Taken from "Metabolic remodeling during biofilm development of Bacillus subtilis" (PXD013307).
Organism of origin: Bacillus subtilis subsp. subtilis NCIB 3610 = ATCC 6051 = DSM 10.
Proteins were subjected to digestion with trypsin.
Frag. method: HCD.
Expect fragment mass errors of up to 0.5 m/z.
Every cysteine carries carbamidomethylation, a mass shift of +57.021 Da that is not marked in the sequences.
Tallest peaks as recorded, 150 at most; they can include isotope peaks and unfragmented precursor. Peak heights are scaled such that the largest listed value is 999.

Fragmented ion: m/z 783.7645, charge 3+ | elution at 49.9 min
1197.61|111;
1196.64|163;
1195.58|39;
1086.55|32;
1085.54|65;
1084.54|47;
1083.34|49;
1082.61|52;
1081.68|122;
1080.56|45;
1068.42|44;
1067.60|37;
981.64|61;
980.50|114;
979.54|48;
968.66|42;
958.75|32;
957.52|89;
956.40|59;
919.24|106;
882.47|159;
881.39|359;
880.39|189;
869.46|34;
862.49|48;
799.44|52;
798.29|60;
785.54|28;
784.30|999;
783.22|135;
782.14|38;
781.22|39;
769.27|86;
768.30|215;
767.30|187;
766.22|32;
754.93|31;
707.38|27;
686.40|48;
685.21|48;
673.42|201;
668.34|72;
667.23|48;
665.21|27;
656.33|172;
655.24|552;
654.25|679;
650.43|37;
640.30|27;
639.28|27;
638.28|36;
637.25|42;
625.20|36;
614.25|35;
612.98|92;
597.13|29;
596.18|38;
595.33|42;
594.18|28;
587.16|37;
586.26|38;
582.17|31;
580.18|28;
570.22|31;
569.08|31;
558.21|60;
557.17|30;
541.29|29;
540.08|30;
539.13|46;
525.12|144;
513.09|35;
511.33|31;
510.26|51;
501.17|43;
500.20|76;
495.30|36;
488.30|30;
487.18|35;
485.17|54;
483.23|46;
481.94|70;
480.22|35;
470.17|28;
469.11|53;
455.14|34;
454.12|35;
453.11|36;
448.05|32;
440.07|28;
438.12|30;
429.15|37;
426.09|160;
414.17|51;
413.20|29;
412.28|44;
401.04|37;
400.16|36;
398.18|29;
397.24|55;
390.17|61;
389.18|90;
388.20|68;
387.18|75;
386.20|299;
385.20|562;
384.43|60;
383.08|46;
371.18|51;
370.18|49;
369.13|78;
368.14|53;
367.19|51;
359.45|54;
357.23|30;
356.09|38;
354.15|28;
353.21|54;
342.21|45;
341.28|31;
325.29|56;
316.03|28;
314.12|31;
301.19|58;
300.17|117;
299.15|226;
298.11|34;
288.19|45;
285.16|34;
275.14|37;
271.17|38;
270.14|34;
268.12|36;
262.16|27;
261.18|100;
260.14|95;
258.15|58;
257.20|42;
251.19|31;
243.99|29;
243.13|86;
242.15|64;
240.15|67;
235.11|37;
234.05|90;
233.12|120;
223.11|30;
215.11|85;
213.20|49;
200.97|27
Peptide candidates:
1. LTAQVIEIEKPEEMIDLHLK	90%
Chemical formula: C105H177N25O33S
Monoisotopic mass: 2348.2661 Da
Precursor mass error: +2.4 ppm
Explained intensity: 8%
Protein match: Polyketide synthase PksJ (pksJ, P40806)
Residues: 2787-2806
Protein's organism: Bacillus subtilis
Observed mass: 2348.272 Da
Residues whose order the peaks leave open: L1-T2, A3-Q4, I6-K10, P11-E13, M14-D16, L19-K20
Identified fragments:
- b9-NH3 or y8-H2O, 980.50
- y15++, 919.24
- y2, 260.14
- y10++, 612.98
- y2-NH3, 243.13
- b2, 215.11
- y2-H2O, 242.15
- a3, 258.15
- y3, 397.24
- y4, 510.26
- b4, 414.17
- y7, 869.46